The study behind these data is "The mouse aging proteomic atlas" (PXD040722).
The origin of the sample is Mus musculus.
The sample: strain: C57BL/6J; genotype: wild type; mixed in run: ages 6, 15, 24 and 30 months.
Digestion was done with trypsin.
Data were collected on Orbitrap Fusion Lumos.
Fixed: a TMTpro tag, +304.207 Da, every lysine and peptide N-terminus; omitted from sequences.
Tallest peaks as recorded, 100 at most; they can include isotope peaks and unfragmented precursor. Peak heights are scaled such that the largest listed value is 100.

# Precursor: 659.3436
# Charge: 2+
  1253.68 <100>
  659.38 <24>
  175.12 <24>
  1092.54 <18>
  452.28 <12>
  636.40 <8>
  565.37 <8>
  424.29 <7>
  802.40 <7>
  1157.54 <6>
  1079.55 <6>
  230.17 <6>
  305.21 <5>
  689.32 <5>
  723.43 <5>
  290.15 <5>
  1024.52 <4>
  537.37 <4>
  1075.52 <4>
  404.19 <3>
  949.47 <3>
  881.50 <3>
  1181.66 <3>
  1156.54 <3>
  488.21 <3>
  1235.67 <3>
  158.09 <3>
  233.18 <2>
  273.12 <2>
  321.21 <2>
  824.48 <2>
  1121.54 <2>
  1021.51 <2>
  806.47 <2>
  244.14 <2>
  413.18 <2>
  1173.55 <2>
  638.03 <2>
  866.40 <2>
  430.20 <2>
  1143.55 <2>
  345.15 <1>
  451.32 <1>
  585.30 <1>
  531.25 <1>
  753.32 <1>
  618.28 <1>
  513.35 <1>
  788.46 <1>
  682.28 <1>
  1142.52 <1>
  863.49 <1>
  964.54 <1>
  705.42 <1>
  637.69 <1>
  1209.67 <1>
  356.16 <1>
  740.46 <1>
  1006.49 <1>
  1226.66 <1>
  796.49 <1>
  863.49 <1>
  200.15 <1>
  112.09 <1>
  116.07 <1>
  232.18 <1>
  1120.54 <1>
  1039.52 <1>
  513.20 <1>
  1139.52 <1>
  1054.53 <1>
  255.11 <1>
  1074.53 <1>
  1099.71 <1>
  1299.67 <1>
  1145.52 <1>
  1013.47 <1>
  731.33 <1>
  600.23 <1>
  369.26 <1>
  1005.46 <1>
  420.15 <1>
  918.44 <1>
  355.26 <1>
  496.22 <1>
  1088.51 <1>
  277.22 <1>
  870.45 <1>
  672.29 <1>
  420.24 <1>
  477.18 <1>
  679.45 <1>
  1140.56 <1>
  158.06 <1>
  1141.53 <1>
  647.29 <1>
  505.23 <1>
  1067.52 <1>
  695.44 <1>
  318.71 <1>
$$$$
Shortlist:
1. FIASTGM(ox)DR	0.99
Calculated monoisotopic mass: 1316.6719 Da
Share of listed intensity explained: 32%
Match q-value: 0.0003
Organism: Mus musculus
Neutral mass: 1316.673 Da
Peaks accounted for:
175.12  y1
290.15  y2
682.28  y6
753.32  y7
866.40  y8
452.28  b1
565.37  b2
636.40  b3
723.43  b4
824.48  b5
881.50  b6
158.09  y1-NH3
273.12  y2-NH3
420.15  y3-NH3
430.20  y4-CH4SO
477.18  y4-NH3
531.25  y5-CH4SO
618.28  y6-CH4SO
689.32  y7-CH4SO
802.40  y8-CH4SO
705.42  b4-H2O
806.47  b5-H2O
863.49  b6-H2O
964.54  b7-CH4SO
424.29  a1
537.37  a2
695.44  a4
796.49  a5
112.09  immonium R-NH3
305.21  cleaved tag